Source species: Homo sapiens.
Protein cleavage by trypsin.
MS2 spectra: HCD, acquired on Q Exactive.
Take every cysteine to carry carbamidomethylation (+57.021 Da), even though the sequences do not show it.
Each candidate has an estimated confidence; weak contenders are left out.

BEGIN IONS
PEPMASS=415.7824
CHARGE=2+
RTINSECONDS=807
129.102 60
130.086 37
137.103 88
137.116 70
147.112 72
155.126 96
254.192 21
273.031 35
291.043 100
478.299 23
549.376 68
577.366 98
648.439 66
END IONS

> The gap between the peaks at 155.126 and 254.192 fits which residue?
Taking the difference yields 99.066, in agreement with valine (V), residue mass 99.068.

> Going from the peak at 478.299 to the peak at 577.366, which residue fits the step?
The step is 99.067; valine (V) has residue mass 99.068 and matches it.

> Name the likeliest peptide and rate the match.
1) TR[Label:13C(6)15N(4)]PLVVK[Label:13C(6)15N(2)] | 99%

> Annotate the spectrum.
* 577.37 = b5
* 155.13 = y1
* 137.12 = y1-H2O
* 549.38 = a5
* 478.30 = b4
* 254.19 = y2

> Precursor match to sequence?
Using the theoretical m/z of 415.7825, one obtains an error of -0.2 ppm.

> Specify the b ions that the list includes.
b4 and b5.

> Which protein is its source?
Ribonuclease P protein subunit p38 (RPP38, P78345), residues 16 to 22.

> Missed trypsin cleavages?
None were missed.